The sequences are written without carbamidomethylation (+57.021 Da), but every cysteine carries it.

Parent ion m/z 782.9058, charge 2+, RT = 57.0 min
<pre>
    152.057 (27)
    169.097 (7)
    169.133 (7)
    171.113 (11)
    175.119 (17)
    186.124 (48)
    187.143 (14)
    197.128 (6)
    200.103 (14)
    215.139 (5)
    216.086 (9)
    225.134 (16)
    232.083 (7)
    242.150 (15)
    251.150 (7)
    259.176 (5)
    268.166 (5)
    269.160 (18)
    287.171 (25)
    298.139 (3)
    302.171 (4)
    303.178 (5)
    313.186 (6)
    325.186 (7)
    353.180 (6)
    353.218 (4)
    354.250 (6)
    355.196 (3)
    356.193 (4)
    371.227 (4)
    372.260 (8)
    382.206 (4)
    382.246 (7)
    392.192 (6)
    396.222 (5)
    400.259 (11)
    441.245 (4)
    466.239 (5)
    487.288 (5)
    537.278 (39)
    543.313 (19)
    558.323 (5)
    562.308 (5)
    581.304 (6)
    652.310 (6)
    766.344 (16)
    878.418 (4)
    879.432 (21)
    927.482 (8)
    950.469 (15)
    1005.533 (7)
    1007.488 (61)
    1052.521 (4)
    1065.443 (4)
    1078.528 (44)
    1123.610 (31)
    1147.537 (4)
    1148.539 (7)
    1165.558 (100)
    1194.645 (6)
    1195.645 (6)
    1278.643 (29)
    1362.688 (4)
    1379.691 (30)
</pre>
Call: GKTISAGALNDAYQR
Posterior probability: 0.99
Mods: none; Chemical formula: C66H109N21O23; Precursor error: -2.2 ppm; Cleavages seen: 13 of 14; Protein's organism: Ruegeria pomeroyi; Residues whose order the peaks leave open: G1-K2
Annotation:
- 1165.558: y11
- 1007.488: y9
- 186.124: b2
- 1078.528: y10
- 537.278: y4
- 1379.691: y13
- 1278.643: y12
- 287.171: b3
- 879.432: y7
- 269.160: b3-H2O
- 175.119: y1
- 766.344: y6
- 950.469: y8
- 200.103: int(AGA)
- 187.143: int(TI-CO)
- 400.259: b4
- 372.260: a4
- 1148.539: y11-NH3
- 382.246: b4-H2O
- 169.097: b2-NH3
- 197.128: int(TI-H2O)
- 652.310: y5
- 313.186: int(AGAL)
- 303.178: y2
- 466.239: y3
- 558.323: b6
- 487.288: b5
- 215.139: int(TI)
- 259.176: a3
- 302.171: int(TIS)
- 356.193: int(GALN)
Likely interfering peptide: GLAQAPVGQAQPEAVK (2+), giving b2 171.113, b3 242.150, b5 441.245, y5 543.313, y11 1123.610, y12 1194.645

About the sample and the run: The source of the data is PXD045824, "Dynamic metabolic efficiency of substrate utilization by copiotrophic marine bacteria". Species listed for the study: Alteromonas macleodii and Ruegeria pomeroyi DSS-3. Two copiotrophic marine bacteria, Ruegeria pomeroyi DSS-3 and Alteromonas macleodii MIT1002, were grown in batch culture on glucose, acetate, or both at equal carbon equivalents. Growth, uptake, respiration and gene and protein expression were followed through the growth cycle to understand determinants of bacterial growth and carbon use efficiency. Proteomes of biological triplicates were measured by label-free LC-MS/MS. Sample conditions: strain: DSS-3; material: cells; medium: glucose + acetate. For digestion, trypsin was used. MS/MS acquired on Orbitrap Fusion.